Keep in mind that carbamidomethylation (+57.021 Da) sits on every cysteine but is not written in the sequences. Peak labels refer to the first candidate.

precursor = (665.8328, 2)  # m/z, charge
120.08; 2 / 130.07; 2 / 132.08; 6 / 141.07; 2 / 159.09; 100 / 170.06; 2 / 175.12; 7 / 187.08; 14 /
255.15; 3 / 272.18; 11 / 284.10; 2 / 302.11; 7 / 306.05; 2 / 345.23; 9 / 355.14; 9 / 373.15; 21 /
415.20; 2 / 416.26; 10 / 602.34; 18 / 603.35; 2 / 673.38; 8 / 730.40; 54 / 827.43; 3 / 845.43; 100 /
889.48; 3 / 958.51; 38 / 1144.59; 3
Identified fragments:
m/z 159.09: imm W
m/z 175.12: y1
m/z 302.11: int. DW
m/z 345.23: y3
m/z 355.14: b3-H2O
m/z 373.15: b3
m/z 415.20: int. DWL
m/z 416.26: y4
m/z 602.34: y5
m/z 673.38: y6
m/z 730.40: y7
m/z 845.43: y8
m/z 958.51: y9
m/z 1144.59: y10
Suggested sequence: ADWLDGAWAGLR
Probability correct: 0.99
PTMs: none
Formula: C61H87N17O17
Precursor mass error: +3.4 ppm
Share of listed intensity explained: 87%
Bonds covered: 9 of 11
Source protein: 2-oxoglutarate dehydrogenase E1 component (sucA, Q57AX5)
Observed mass: 1329.651 Da
Stretches of unproven order: A1-D2, G10-L11

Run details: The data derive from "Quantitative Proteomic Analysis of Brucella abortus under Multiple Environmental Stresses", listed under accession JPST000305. The sample analysed here came from Brucella abortus. Sample details: strain: 104-M; material: cells. The digest was prepared with trypsin. Measurements were performed with Q Exactive as the instrument.